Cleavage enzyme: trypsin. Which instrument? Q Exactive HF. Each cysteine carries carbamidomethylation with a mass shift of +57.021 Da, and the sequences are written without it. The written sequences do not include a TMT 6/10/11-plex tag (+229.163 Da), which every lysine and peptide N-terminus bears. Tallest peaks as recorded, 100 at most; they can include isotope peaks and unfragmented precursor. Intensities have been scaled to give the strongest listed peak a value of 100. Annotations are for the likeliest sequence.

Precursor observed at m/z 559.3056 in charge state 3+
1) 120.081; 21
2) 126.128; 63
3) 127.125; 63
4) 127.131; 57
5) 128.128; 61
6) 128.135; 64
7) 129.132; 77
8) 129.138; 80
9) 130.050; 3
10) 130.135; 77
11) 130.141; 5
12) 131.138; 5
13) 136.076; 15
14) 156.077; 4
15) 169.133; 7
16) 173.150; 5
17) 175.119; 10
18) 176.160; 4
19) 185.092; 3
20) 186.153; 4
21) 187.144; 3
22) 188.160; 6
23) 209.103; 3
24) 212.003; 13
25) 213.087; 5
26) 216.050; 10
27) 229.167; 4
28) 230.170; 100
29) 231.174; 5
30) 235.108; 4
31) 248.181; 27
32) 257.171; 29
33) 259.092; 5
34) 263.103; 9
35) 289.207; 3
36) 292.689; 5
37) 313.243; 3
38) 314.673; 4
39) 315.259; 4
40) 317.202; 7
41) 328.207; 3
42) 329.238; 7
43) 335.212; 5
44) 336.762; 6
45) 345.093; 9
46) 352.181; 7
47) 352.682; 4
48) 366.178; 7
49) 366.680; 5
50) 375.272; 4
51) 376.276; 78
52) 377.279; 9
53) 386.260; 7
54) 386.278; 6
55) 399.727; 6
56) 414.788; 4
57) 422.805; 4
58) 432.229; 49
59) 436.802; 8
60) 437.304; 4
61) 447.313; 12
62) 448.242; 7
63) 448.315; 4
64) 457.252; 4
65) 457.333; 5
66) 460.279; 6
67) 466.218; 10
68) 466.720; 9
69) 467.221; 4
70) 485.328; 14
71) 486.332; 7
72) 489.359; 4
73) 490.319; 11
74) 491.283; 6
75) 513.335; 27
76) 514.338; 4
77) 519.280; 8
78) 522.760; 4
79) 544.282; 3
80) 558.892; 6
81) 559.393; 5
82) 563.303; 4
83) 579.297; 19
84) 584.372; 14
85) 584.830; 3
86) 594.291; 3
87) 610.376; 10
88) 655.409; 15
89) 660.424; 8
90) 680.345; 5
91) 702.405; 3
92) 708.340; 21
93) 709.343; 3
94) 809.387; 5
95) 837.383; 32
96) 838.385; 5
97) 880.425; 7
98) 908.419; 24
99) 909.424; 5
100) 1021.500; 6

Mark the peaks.
120.081,F immonium
126.128,reporter ion
127.125,reporter ion
127.131,reporter ion
128.128,reporter ion
128.135,reporter ion
129.132,reporter ion
129.138,reporter ion
130.135,reporter ion
130.141,reporter ion
131.138,reporter ion
230.170,cleaved tag
231.174,cleaved tag iso1
257.171,y2^2
289.207,a1
292.689,y3^2
317.202,b1
328.207,y4^2
376.276,y1
377.279,y1 iso1
432.229,b2
513.335,y2
514.338,y2 iso1
579.297,b3
584.372,y3
655.409,y4
680.345,a4
708.340,b4
709.343,b4 iso1
809.387,a5
837.383,b5
838.385,b5 iso1
880.425,a6
908.419,b6
909.424,b6 iso1
1021.500,b7

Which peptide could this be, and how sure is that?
{"SN[+0.9840]FEEALAAHK": 0.99}

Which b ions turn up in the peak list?
b1, b2, b3, b4, b5, b6 and b7.

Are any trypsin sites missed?
Missed sites: 0.

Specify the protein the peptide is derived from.
Protein disulfide-isomerase (P4hb, P09103), residues 34 to 44.